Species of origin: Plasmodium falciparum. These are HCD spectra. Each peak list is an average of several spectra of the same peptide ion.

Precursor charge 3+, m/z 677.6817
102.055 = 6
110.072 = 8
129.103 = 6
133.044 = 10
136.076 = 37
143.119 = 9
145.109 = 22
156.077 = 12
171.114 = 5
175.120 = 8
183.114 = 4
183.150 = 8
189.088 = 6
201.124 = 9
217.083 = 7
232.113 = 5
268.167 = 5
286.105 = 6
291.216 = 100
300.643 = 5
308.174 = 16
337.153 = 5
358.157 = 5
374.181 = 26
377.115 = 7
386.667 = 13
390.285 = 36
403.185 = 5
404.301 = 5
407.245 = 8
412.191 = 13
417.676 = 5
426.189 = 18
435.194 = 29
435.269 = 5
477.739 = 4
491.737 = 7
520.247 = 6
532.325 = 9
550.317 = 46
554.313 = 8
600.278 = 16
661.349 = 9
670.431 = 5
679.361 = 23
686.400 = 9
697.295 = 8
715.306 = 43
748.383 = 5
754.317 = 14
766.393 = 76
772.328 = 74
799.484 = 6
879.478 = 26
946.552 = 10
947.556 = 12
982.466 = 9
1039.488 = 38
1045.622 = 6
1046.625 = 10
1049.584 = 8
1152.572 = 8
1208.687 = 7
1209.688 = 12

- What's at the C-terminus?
  Lysine, K.

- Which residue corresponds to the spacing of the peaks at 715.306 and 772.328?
  That is a gap of 57.022, so it matches glycine (G) (residue mass 57.021).

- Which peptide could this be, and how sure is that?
  (itraq4)-DNPEDGPLGLLSEC(cam)VK(itraq4) (confident)

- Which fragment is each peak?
  immonium E at 102.055, immonium C(cam) at 133.044, internal-LG-CO at 143.119, whole tag at 145.109, internal-LG at 171.114, internal-LS-H2O at 183.114, internal-SE-CO at 189.088, internal-LS at 201.124, internal-SE at 217.083, internal-GPL at 268.167, y1+ at 291.216, b2+ at 374.181, internal-SEC(cam) at 377.115, y2+ at 390.285, y3+ at 550.317, b4+ at 600.278, y4-H2O+ at 661.349, y4+ at 679.361, b5-H2O+ at 697.295, b5+ at 715.306, y5-H2O+ at 748.383, b6-H2O+ at 754.317, y5+ at 766.393, b6+ at 772.328, y6+ at 879.478, b8+ at 982.466, b9+ at 1039.488, y8+ at 1049.584, b10+ at 1152.572

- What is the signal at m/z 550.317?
  m/z 550.317 represents y3+, namely the last 3 residues (CVK), charge 1+.

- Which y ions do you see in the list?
  y1, y2, y3, y4, y5, y6 and y8.

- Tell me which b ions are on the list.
  b2, b4, b5, b6, b8, b9 and b10.